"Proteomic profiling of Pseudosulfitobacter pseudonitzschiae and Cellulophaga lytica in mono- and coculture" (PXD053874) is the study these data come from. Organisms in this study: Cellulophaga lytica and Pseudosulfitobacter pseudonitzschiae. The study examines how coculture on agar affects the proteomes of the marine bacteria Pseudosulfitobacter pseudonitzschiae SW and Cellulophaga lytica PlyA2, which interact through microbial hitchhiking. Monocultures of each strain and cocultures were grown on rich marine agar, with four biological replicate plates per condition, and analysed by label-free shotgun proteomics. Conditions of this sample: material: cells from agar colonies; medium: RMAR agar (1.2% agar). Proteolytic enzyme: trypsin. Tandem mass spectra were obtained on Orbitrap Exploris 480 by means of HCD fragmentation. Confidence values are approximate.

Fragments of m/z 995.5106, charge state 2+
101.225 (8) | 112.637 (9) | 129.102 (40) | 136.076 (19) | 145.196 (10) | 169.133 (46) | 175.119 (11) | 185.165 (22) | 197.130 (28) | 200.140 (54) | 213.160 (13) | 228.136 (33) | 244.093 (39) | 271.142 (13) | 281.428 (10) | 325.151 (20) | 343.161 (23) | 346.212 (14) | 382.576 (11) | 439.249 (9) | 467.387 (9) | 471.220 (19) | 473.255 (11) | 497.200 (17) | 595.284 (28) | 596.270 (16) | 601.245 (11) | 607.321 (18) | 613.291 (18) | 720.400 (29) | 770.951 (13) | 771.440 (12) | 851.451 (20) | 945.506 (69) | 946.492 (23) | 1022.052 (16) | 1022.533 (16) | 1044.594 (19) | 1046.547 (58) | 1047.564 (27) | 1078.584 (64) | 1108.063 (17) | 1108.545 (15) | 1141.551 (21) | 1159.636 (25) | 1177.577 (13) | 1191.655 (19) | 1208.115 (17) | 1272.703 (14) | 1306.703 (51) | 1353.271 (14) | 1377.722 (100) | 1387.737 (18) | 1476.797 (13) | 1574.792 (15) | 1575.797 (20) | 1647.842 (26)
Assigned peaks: 175.12 is y1; 244.09 is b2; 271.14 is int NVG; 325.15 is b3-18; 343.16 is b3; 497.20 is b5-17; 595.28 is b6-18; 596.27 is b6-17; 607.32 is y5; 613.29 is b6; 720.40 is y6; 851.45 is y7; 1078.58 is y9; 1191.66 is y10; 1306.70 is y11; 1377.72 is y12; 1476.80 is y13; 1647.84 is y15
Top candidate: ENVGNVADINLMLTSMLR
Conf.: firm, 99%
Close rivals: none
PTMs: none
Error: +2.2 ppm
Bonds covered: 11 of 17
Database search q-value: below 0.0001
Protein's organism: Cellulophaga lytica
Measured neutral mass: 1989.007 Da
Probable co-eluting peptide: NLNEVEEIAGNIIGMNLITPQTSAEGKK (3+, m/z 995.19): 228.14 is b2; 471.22 is b4; 945.51 is y9; 1046.55 is y10; 1159.64 is y11